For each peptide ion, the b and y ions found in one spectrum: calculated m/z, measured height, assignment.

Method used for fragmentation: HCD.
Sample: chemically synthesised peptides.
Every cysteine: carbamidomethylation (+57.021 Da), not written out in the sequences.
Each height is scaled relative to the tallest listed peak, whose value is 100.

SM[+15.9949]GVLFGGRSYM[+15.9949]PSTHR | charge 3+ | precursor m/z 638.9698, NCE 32
```text
175.119[22] [y1]
235.075[43] [b2]
292.096[32] [b3]
312.178[4] [y2]
372.677[1] [y6²⁺]
391.165[16] [b4]
413.226[2] [y3]
500.258[1] [y4]
504.249[4] [b5]
597.310[19] [y5]
604.285[6] [y10²⁺]
632.796[45] [y11²⁺]
706.330[68] [y12²⁺]
708.326[1] [b13²⁺]
744.346[2] [y6]
762.872[100] [y13²⁺]
812.407[14] [y14²⁺]
840.917[90] [y15²⁺]
907.409[2] [y7]
914.435[1] [y16²⁺]
994.441[2] [y8]
```

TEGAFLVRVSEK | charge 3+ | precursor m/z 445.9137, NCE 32
```text
147.113[53] [y1]
231.098[32] [b2]
288.119[7] [b3]
359.216[8] [y6²⁺]
363.187[5] [y3]
415.758[19] [y7²⁺]
462.256[7] [y4]
489.293[55] [y8²⁺]
524.811[15] [y9²⁺]
553.322[100] [y10²⁺]
617.843[15] [y11²⁺]
618.357[26] [y5]
717.425[43] [y6]
830.509[43] [y7]
977.578[24] [y8]
```

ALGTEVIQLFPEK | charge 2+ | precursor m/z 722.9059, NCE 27
```text
147.113[8] [y1]
185.128[35] [b2]
242.150[13] [b3]
276.155[5] [y2]
343.198[11] [b4]
373.208[100] [y3]
472.240[7] [b5]
520.277[60] [y4]
551.811[1] [y9²⁺]
571.309[13] [b6]
602.335[2] [y10²⁺]
630.845[1] [y11²⁺]
633.361[20] [y5]
684.393[7] [b7]
687.387[3] [y12²⁺]
761.419[32] [y6]
812.451[8] [b8]
874.503[56] [y7]
925.535[10] [b9]
973.572[37] [y8]
1072.604[7] [b10]
1102.614[28] [y9]
1203.662[9] [y10]
1260.683[53] [y11]
```

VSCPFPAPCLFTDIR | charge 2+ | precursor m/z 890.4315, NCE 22
```text
175.119[11] [y1]
288.203[24] [y2]
347.138[23] [b3]
504.278[5] [y4]
591.260[53] [b5]
595.305[12] [y10²⁺]
717.366[93] [y12²⁺]
759.349[37] [b7]
797.381[74] [y13²⁺]
840.897[20] [y14²⁺]
1021.514[52] [y8]
1092.551[6] [y9]
1189.603[100] [y10]
1433.725[35] [y12]
1492.660[4] [b13]
```

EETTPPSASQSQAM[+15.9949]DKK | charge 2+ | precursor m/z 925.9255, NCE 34
```text
147.113[4] [y1]
259.092[19] [b2]
275.208[17] [y2]
360.140[10] [b3]
390.235[4] [y3]
461.188[2] [b4]
537.270[3] [y4]
598.782[3] [y11²⁺]
608.307[5] [y5]
647.309[12] [y12²⁺]
695.835[100] [y13²⁺]
736.366[3] [y6]
746.359[2] [y14²⁺]
823.398[7] [y7]
951.456[2] [y8]
1038.488[11] [y9]
1109.526[5] [y10]
1196.558[6] [y11]
1293.610[18] [y12]
1390.663[30] [y13]
1491.711[2] [y14]
```

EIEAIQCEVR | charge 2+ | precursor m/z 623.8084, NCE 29
```text
175.119[12] [y1]
243.134[23] [b2]
274.187[8] [y2]
346.163[5] [y5²⁺]
372.177[13] [b3]
402.705[8] [y6²⁺]
403.230[8] [y3]
438.224[3] [y7²⁺]
443.214[16] [b4]
502.745[2] [y8²⁺]
556.298[1] [b5]
559.287[1] [y9²⁺]
563.261[46] [y4]
691.319[100] [y5]
804.403[55] [y6]
875.440[57] [y7]
1004.483[66] [y8]
```

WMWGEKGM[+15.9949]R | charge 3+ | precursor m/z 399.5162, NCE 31
```text
175.119[36] [y1]
254.139[13] [y4²⁺]
318.127[23] [b2]
347.171[48] [y6²⁺]
379.176[85] [y3]
440.211[58] [y7²⁺]
505.731[29] [y8²⁺]
507.271[42] [y4]
636.313[16] [y5]
693.335[100] [y6]
879.414[14] [y7]
```

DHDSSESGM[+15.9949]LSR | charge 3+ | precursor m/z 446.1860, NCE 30
```text
175.119[37] [y1]
253.093[44] [b2]
261.639[18] [y4²⁺]
262.151[57] [y2]
333.666[15] [y6²⁺]
368.120[29] [b3]
375.235[100] [y3]
455.152[29] [b4]
522.270[27] [y4]
542.184[32] [b5]
579.292[35] [y5]
666.324[29] [y6]
671.227[31] [b6]
815.280[18] [b8]
```

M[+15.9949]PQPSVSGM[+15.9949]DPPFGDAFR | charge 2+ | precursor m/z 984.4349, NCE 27
```text
175.119[7] [y1]
245.095[9] [b2]
373.154[22] [b3]
393.224[8] [y3]
565.273[7] [y5]
656.307[11] [b6]
798.362[24] [y15²⁺]
809.394[10] [y7]
862.391[10] [y16²⁺]
906.447[100] [y8]
910.917[6] [y17²⁺]
1021.474[7] [y9]
1062.423[19] [b10]
1225.531[10] [y11]
1312.563[26] [y12]
1411.631[10] [y13]
1595.716[41] [y15]
```

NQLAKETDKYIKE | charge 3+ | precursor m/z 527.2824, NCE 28
```text
148.060[37] [y1]
243.109[66] [b2]
276.155[23] [y2]
276.655[2] [y4²⁺]
340.703[10] [y5²⁺]
342.687[1] [b6²⁺]
356.193[15] [b3]
389.239[5] [y3]
393.211[1] [b7²⁺]
398.216[2] [y6²⁺]
427.230[3] [b4]
448.740[12] [y7²⁺]
450.725[1] [b8²⁺]
513.261[8] [y8²⁺]
514.772[2] [b9²⁺]
552.303[10] [y4]
555.325[1] [b5]
577.309[17] [y9²⁺]
612.827[46] [y10²⁺]
652.846[7] [b11²⁺]
669.369[100] [y11²⁺]
680.398[4] [y5]
684.367[4] [b6]
716.893[13] [b12²⁺]
733.398[6] [y12²⁺]
785.415[1] [b7]
795.425[3] [y6]
896.472[3] [y7]
900.442[3] [b8]
1025.515[4] [y8]
1028.537[1] [b9]
1153.610[1] [y9]
1304.684[1] [b11]
```

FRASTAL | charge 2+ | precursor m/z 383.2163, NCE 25
```text
132.102[66] [y1]
203.139[13] [y2]
304.177[6] [b2]
375.214[2] [b3]
462.246[4] [b4]
563.294[35] [b5]
634.331[100] [b6]
```

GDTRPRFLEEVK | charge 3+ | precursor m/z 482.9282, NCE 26
```text
147.113[27] [y1]
173.056[1] [b2]
215.606[1] [b4²⁺]
246.181[65] [y2]
274.103[1] [b3]
309.179[1] [y5²⁺]
342.183[3] [b6²⁺]
375.224[1] [y3]
382.713[1] [y6²⁺]
415.717[1] [b7²⁺]
430.204[2] [b4]
460.764[1] [y7²⁺]
472.259[1] [b8²⁺]
504.266[1] [y4]
509.290[6] [y8²⁺]
536.780[11] [b9²⁺]
601.302[100] [b10²⁺]
617.350[1] [y5]
650.836[31] [b11²⁺]
764.419[1] [y6]
```